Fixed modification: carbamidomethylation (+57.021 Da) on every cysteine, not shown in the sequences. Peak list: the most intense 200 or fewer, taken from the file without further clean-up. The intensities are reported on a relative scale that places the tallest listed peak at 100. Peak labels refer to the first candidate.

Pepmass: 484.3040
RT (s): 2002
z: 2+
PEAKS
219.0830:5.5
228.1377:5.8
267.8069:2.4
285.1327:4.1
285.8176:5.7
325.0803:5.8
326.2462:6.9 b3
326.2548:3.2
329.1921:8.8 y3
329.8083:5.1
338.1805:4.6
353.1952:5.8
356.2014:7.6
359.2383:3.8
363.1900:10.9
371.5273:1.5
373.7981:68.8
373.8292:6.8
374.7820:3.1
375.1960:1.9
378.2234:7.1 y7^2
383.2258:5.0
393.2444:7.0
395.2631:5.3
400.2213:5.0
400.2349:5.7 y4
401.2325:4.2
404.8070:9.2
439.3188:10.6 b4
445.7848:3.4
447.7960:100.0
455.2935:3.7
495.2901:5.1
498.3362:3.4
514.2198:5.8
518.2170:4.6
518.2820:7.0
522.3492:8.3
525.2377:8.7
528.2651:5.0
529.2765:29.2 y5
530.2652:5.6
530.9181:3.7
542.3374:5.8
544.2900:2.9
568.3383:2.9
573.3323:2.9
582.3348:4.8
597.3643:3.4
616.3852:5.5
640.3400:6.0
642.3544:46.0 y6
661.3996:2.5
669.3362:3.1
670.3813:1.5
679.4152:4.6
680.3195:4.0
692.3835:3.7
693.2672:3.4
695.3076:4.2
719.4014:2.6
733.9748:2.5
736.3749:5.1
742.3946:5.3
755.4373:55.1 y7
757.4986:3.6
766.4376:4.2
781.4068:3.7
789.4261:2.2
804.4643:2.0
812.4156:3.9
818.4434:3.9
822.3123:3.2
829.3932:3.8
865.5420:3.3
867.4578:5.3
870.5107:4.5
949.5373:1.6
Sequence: VLLLEAGPR (0.99)
Modified residues: none; Chemical formula: C44H78N12O12; Theoretical neutral mass: 966.5862 Da; Share of listed intensity explained: 26%; Cleavages seen: 5 of 8; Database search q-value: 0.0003; Protein: NADH:ubiquinone reductase (non-electrogenic) (BruAb2_0744, Q577N8); Location: 200-208; Neutral mass: 966.593 Da

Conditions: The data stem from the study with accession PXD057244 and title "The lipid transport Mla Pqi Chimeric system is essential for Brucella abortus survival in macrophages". The sample comes from Brucella abortus. Experimental condition: material: cell lysate; extract: Strep-tag affinity pull-down of MpcA (MagStrep XT beads). Digestion protease: trypsin. The spectra were recorded on timsTOF Pro.